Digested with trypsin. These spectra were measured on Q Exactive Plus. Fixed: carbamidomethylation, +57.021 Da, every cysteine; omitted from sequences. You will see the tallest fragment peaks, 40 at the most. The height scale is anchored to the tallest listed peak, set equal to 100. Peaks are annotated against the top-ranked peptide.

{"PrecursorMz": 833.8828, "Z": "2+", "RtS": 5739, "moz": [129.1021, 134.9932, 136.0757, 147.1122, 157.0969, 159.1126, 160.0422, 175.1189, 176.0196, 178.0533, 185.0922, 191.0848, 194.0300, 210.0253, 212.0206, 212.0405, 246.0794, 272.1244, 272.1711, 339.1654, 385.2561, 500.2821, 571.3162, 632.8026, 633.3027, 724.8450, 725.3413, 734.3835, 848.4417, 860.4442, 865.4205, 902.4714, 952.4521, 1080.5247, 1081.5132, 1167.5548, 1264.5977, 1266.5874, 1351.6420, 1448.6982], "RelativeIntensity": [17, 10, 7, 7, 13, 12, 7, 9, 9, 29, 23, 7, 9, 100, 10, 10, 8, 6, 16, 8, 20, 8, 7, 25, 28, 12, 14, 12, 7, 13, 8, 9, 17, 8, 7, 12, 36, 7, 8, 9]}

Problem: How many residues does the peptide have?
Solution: Peptide length = 15 residues.

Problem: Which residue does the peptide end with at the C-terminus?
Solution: Arginine [R].

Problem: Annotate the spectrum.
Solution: y1 = 175.1189, y2 = 272.1711, y3 = 385.2561, y4 = 500.2821, y5 = 571.3162, y6 = 734.3835, y7 = 865.4205, y8 = 952.4521, y9 = 1080.5247, y10 = 1167.5548, y11 = 1264.5977, y11++ = 632.8026, y12 = 1351.6420, y13++ = 724.8450, a2 = 191.0848, int(SPS) = 272.1244, immonium Y = 136.0757, y11++ M+1 = 633.3027, y13++ M+1 = 725.3413

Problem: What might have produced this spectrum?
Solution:
  MSPSPSQSMYADIPR - high, 99%

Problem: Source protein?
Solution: Root phototropism protein 3 (RPT3, Q9FMF5), residues 471 to 485; the same sequence is also encoded elsewhere (other genes: 3).

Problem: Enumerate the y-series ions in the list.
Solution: y1, y2, y3, y4, y5, y6, y7, y8, y9, y10, y11, y12 and y13.

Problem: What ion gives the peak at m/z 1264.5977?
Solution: Peak at m/z 1264.5977, assigned y11: the last 11 residues (PSQSMYADIPR), charge 1+.

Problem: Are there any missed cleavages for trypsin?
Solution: No site was missed.